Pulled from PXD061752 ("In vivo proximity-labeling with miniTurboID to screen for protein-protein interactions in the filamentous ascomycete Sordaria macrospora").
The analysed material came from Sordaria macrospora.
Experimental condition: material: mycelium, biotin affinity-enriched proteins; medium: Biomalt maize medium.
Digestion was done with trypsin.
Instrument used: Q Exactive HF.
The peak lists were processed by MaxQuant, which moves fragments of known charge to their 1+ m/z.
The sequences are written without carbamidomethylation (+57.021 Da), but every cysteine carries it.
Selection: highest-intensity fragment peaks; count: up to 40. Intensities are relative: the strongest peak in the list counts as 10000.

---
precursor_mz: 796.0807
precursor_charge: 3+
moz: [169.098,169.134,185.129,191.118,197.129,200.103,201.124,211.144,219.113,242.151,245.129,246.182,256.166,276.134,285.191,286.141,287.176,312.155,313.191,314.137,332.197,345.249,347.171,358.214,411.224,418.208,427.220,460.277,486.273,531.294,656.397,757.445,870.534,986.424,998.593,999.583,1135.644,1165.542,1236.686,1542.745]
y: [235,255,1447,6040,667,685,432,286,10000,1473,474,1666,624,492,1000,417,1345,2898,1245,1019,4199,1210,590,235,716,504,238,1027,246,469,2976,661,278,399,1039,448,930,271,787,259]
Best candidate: FALAGAICCSVTHGALTPVDVVK (99%)
Modified residues: only the fixed ones | Chemical formula: C105H172N28O31S2 | Calculated mass: 2385.2185 Da | Mass error: +0.8 ppm | Share of listed intensity explained: 81% | Protein: Mitochondrial phosphate carrier protein (SMACR_04143, A0A8S8ZS97) | Residues: 32-54 | Protein's organism: Sordaria macrospora | Order taken from the database: F1-A2, A4-A6, I7-V11, G14-A15, P18-V19, V22-K23
Matched peaks: {"y2": 246.182, "y3": 345.249, "y4": 460.277, "y6": 656.397, "y7": 757.445, "y8": 870.534, "y10": 998.593, "y11": 1135.644, "y12": 1236.686, "b2": 219.113, "b3": 332.197, "b6": 531.294, "a2": 191.118, "int PV-CO": 169.134, "int AL": 185.129, "int PV": 197.129, "int AGA": 200.103, "int VT": 201.124, "int LAG": 242.151, "int ALA": 256.166, "int PVD": 312.155, "int PVDV": 411.224}